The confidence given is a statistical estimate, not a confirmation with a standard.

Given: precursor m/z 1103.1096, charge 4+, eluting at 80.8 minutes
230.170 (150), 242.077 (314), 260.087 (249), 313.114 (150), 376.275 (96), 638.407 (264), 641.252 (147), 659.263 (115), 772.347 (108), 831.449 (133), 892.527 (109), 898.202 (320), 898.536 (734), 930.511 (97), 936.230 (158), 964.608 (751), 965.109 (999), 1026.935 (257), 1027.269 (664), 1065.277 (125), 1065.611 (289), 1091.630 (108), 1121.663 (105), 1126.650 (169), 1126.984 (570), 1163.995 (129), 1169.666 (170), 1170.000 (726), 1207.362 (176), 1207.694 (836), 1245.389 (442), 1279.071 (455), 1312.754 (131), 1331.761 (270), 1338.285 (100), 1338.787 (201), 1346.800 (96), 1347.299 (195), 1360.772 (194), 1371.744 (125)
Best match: DGSASGTTLLEALDC(+57.02)ILPPTRPTDK(+229.16)PLRLPLQDVYK(+229.16)
How sure: probable, 90%
PTMs: carbamidomethylation on C15, a TMT 6/10/11-plex tag on K25 and a TMT 6/10/11-plex tag on K36 | Error: +0.3 ppm | Explained intensity: 65% | Bonds covered: 11 of 35 | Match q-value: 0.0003 | Protein's organism: Mus musculus | Observed mass: 4408.409 Da | Residues whose order the peaks leave open: D1-S3, A4-L9, A12-L13, C15-L17, P18-D24, K25-L29, P30-D33, V34-Y35
Peaks accounted for:
230.17 → whole tag
242.08 → b3-H2O
260.09 → b3
313.11 → b4-H2O
376.28 → y1
638.41 → y3
659.26 → b8-H2O
772.35 → b9-H2O
898.20 → y19 3+
898.54 → y19 3+ iso1
964.61 → y12 2+
965.11 → y12 2+ iso1
1026.94 → y22 3+
1027.27 → y22 3+ iso1
1065.28 → y23 3+
1065.61 → y23 3+ iso1
1091.63 → y7
1126.65 → y25 3+
1126.98 → y25 3+ iso1
1169.67 → y26 3+
1207.36 → y27 3+
1338.29 → y19-NH3 2+
1338.79 → y19-NH3 2+ iso1
1346.80 → y19 2+
1347.30 → y19 2+ iso1

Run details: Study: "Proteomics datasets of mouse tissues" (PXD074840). The sample material stems from Mus musculus. The sample: strain: C57BL/6N; sex: male and female mixed in TMT set. The protein sample was treated with trypsin for digestion. The instrument in this experiment was Orbitrap Exploris 240; ions were fragmented by HCD.